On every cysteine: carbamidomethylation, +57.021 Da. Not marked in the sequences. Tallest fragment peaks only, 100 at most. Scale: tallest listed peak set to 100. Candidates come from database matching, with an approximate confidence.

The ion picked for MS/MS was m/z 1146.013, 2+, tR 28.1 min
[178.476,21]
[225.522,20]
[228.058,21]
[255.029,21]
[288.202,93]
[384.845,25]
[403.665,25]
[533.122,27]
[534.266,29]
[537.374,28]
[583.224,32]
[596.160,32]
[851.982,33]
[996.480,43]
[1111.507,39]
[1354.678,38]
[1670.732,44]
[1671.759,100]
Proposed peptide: GFMADVTESLEDGEYLMDIR, 0.90
Modifications: none
Calculated monoisotopic mass: 2290.0134 Da
Backbone bonds with an ion: 4 of 19
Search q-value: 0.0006
Peak assignments: 288.202 is y2 | 534.266 is y4 | 996.480 is y8 | 1111.507 is y9

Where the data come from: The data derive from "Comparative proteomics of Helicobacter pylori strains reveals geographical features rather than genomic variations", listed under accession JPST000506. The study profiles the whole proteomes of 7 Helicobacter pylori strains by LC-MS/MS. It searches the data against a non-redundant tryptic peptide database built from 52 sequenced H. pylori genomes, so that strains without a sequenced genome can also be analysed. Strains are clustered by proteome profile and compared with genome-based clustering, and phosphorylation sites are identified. Experimental condition: organism: Helicobacter pylori. The digestion used trypsin.